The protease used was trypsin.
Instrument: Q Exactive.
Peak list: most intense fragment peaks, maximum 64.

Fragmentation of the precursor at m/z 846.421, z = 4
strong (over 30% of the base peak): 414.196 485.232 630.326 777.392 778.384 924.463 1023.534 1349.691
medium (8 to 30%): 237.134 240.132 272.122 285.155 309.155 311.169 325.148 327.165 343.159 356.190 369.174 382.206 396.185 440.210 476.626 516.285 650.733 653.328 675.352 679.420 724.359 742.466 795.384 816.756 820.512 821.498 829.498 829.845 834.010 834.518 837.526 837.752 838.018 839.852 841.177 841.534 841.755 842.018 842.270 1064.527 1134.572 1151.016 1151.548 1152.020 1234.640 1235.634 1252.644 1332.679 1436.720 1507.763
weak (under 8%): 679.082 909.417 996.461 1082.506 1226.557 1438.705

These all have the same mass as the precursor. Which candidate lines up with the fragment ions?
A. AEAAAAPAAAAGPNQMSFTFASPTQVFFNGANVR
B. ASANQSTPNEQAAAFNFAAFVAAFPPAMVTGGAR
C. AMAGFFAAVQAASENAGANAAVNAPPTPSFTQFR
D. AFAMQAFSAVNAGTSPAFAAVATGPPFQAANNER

Option: A; peptide: AEAAAAPAAAAGPNQMSFTFASPTQVFFNGANVR.

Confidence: high, 90%
Assigned peaks: y5 (516.29), y6 (630.33), y7 (777.39), y8 (924.46), y9 (1023.53), y11 (1252.64), y12 (1349.69), y12 2+ (675.35), y13 (1436.72), y14 (1507.76), b3 (272.12), b4 (343.16), b5 (414.20), b6 (485.23), b8 (653.33), b9 (724.36), b10 (795.38), y10-NH3 (1134.57), y11-H2O (1234.64), y12-NH3 (1332.68), b4-H2O (325.15), b5-H2O (396.19), int AAP (240.13), int ANV (285.16), int PTQ-H2O (309.16), int AAAP (311.17), int PTQ (327.17), int PAAAA (382.21), y11-H2O M+1 (1235.63)